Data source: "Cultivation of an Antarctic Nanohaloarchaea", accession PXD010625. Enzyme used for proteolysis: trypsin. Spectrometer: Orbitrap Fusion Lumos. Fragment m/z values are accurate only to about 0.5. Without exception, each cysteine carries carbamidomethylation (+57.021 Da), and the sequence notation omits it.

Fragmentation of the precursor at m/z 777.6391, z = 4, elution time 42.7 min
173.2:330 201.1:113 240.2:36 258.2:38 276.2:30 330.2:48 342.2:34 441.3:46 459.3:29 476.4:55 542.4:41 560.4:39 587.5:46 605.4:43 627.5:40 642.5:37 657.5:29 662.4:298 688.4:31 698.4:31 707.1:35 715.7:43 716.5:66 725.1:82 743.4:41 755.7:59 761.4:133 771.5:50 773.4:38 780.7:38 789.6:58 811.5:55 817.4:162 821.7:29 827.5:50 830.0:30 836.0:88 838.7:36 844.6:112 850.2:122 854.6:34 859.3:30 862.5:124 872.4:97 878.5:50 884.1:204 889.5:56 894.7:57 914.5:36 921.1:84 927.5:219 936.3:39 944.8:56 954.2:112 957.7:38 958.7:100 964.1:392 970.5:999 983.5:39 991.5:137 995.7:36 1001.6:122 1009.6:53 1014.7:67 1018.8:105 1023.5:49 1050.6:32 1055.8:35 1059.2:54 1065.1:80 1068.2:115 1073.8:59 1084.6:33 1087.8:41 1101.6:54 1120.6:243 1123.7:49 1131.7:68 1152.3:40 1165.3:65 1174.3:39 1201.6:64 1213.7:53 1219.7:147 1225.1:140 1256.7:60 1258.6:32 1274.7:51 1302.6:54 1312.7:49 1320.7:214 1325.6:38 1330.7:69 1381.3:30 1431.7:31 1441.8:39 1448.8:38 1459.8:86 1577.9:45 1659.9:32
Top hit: TVEETVGEKVEETVEKTVEETVGETVEK
Estimated confidence: very high, 99%
Alternatives: -
Mods: none
Chemical formula: C131H219N31O55
Theoretical neutral mass: 3106.5293 Da
Error: -0.6 ppm
Matched intensity: 47%
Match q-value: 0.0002
Measured neutral mass: 3106.527 Da
Order not fixed by the main ion series: T1-V2, G7-K9, T13-V14, T25-V26, E27-K28
Peak identities: y26-H2O+++ at 964.1 | a2 at 173.2 | y6 at 662.4 | y10 at 1120.6 | y12 at 1320.7 | y24+++ at 884.1 | a8 or y22+++ at 817.4 | y11 at 1219.7 | y22++ at 1225.1 | y9 at 991.5 | y7 at 761.4 | y8 at 862.5 | y23+++ at 850.2 | y19++ at 1068.2 | b2 at 201.1 | y17++ at 954.2 | y18++ at 1018.8 | y13++ at 725.1 | b12 at 1330.7 | y14++ at 789.6 | y16++ at 889.5 | y4 at 476.4 | y23++ at 1274.7 | b12-H2O at 1312.7 | b3 at 330.2 | b4-H2O at 441.3 | y14 at 1577.9 | y5 at 605.4 | y7-H2O at 743.4 | b5 at 560.4 | y2-H2O at 258.2 | y13 at 1448.8 | a7 at 688.4 | b7-H2O at 698.4 | y2 at 276.2